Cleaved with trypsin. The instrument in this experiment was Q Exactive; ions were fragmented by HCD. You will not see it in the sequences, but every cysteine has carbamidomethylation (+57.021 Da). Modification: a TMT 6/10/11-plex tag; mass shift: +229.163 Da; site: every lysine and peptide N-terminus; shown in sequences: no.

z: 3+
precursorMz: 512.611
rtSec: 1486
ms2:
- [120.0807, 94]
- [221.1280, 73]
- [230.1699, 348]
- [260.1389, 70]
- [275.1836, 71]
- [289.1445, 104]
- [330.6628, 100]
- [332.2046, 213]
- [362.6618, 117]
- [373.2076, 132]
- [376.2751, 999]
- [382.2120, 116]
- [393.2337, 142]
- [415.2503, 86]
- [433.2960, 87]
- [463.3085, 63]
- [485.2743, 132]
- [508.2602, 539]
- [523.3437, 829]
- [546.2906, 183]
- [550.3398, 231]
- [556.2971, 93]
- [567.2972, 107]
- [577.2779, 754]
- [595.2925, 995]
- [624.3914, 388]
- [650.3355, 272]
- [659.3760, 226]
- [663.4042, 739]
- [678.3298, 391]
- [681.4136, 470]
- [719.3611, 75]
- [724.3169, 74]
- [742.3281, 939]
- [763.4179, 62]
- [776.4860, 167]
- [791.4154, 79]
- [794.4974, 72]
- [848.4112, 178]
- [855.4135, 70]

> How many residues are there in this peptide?
The peptide has 9 residues.

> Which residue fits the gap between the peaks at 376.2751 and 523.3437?
Gap: 147.0686 | Match: phenylalanine (F) | Residue mass: 147.0684

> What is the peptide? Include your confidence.
YDSM(ox)LGTFK
Match probability: 0.99

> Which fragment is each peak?
120.0807: Imm-F
230.1699: cleaved tag
332.2046: y4-H2O++
376.2751: y1
393.2337: b1
508.2602: b2
523.3437: y2
567.2972: a3
577.2779: b3-H2O
595.2925: b3
624.3914: y3
663.4042: y4-H2O
678.3298: b4-CH4SO
681.4136: y4
724.3169: b4-H2O
742.3281: b4
776.4860: y5-H2O
791.4154: b5-CH4SO
794.4974: y5
855.4135: b5

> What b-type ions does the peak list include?
b1, b2, b3, b4 and b5.